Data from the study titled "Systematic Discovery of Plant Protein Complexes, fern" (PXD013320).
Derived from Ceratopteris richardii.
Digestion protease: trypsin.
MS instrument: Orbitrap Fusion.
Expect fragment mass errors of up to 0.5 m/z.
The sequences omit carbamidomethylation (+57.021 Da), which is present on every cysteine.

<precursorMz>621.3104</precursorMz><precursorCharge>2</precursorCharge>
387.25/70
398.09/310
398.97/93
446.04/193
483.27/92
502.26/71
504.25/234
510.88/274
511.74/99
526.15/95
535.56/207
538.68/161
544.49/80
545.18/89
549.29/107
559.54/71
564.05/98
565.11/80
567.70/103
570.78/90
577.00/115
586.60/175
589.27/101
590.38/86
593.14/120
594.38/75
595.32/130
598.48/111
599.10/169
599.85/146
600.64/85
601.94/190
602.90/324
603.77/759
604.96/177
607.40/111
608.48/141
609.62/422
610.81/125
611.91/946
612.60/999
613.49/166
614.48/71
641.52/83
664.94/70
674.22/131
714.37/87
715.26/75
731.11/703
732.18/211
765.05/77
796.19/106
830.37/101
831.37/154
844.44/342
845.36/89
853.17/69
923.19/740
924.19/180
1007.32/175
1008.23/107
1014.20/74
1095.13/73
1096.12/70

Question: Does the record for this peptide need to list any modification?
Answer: No, none.

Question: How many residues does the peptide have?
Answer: 12 amino acid residues.

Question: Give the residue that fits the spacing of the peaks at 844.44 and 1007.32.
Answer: Observed 162.88, residue mass 163.06, matched to tyrosine (Y).

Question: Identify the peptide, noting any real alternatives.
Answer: {"SFYLGEVGNGAK": "99%"}

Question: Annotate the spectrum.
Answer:
- b3, 398.09
- b3 isotope, 398.97
- y5, 446.04
- y10^2, 504.25
- y6, 545.18
- parent-18^2, 612.60
- y7, 674.22
- y8, 731.11
- y8 isotope, 732.18
- b7, 796.19
- y9, 844.44
- y9 isotope, 845.36
- b8, 853.17
- y10, 1007.32
- y10 isotope, 1008.23
- b11, 1095.13

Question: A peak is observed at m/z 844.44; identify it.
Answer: The m/z 844.44 peak is y9, meaning the last 9 residues (LGEVGNGAK), charge 1+.

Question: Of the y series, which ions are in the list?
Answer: y5, y6, y7, y8, y9 and y10.

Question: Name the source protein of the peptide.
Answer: Uncharacterized protein (KP509_38G018500, A0A8T2Q2X5), residues 157 to 168.